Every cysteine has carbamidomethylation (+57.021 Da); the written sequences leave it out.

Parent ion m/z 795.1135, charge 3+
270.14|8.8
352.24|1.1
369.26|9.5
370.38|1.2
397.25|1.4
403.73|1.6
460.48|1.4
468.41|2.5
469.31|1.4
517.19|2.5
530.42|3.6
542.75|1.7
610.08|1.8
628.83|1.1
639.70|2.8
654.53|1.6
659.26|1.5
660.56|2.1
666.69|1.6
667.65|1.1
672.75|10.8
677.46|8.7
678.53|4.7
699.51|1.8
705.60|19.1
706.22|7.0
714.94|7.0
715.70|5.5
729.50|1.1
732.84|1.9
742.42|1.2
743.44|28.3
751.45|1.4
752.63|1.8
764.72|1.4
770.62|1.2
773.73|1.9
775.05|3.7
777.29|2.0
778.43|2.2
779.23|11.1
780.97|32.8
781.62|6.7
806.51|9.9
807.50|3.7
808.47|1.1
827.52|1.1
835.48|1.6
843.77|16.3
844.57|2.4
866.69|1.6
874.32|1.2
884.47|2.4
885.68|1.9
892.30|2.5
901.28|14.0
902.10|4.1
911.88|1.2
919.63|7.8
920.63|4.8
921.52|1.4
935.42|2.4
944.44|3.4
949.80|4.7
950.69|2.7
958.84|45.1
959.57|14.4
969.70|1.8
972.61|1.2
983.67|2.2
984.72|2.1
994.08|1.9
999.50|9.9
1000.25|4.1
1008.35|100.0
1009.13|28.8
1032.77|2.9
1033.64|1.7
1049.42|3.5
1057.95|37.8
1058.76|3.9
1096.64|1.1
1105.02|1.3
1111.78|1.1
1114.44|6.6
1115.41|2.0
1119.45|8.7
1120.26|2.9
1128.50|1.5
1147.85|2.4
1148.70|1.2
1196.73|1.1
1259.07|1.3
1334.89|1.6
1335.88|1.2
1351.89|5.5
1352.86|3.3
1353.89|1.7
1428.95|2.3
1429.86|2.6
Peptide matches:
1. [Carbamyl]-ILVVDDEKPIADILEFNLRK	0.80
Observed mass: 2382.319 Da
Assignments:
m/z 270.14: b2
m/z 369.26: b3
m/z 370.38: b3 isotope
m/z 468.41: b4
m/z 530.42: y4
m/z 672.75: y17^3
m/z 677.46: y5
m/z 678.53: y5 isotope
m/z 705.60: y18^3
m/z 714.94: y12^2
m/z 743.44: y19^3
m/z 779.23: y13^2
m/z 806.51: y6
m/z 807.50: y6 isotope
m/z 843.77: y14^2
m/z 901.28: y15^2
m/z 919.63: y7
m/z 920.63: y7 isotope
m/z 958.84: y16^2
m/z 999.50: y17-NH3^2 or y17-H2O^2
m/z 1008.35: y17^2
m/z 1057.95: y18^2
m/z 1114.44: y19^2
m/z 1119.45: b19^2
m/z 1351.89: b12
m/z 1352.86: b12 isotope
m/z 1428.95: y12

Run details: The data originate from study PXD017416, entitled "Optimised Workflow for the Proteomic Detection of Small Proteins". The material is from Bacillus subtilis subsp. subtilis str. 168. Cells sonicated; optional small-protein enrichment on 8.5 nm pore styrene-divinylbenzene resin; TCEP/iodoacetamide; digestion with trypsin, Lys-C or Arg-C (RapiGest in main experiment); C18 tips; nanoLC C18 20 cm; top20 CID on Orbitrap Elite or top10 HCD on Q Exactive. Sample details: strain: 168 trp+; material: cells; extract: Lys-C digest; method: LTQ Orbitrap Elite, CID. Digestion was done with trypsin. Fragmentation = CID. MS2 resolution: low (0.5 m/z tolerance).